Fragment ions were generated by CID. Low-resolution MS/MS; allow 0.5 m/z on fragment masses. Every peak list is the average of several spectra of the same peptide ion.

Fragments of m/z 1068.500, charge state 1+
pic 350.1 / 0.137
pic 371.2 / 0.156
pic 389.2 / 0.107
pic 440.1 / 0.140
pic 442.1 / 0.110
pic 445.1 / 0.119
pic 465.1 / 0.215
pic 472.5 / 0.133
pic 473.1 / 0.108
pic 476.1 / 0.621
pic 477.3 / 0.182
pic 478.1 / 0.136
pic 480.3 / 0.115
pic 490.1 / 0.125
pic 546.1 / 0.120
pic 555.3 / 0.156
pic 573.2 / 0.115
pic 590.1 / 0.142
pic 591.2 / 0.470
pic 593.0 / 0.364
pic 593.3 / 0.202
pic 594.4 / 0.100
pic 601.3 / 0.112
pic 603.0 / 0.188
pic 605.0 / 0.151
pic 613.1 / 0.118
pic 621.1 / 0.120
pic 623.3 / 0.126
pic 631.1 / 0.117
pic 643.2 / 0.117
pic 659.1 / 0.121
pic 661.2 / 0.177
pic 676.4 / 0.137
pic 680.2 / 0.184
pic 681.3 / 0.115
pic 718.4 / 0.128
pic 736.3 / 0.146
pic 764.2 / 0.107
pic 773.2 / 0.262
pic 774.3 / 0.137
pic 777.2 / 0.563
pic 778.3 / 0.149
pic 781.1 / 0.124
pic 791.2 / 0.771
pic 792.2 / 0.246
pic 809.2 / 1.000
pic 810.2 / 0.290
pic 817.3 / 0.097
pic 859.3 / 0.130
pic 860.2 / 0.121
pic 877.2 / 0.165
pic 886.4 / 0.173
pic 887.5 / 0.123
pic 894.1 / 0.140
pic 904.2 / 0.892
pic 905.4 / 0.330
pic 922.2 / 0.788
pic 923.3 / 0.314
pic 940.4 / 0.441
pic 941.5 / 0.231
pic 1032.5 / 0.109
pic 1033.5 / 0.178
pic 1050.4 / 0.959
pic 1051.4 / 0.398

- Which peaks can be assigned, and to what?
  809.2 b7
1050.4 p-H2O
904.2 b8-H2O
922.2 b8
791.2 b7-H2O
476.1 y4
777.2 y6
591.2 y5
940.4 y7
593.0 b5
923.3 b8 13C
810.2 b7 13C
792.2 b7-H2O 13C
941.5 y7 13C
680.2 b6
477.3 y4 13C
778.3 y6 13C
573.2 y5-H2O
389.2 y3

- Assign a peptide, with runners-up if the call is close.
  GAYWDSEIK (confident, 99%)

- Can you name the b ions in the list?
  b5, b6, b7 and b8.

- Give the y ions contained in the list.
  y3, y4, y5, y6 and y7.

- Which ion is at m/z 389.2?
  The ion observed at m/z 389.2 is y3. It represents the last 3 residues (EIK), charge 1+.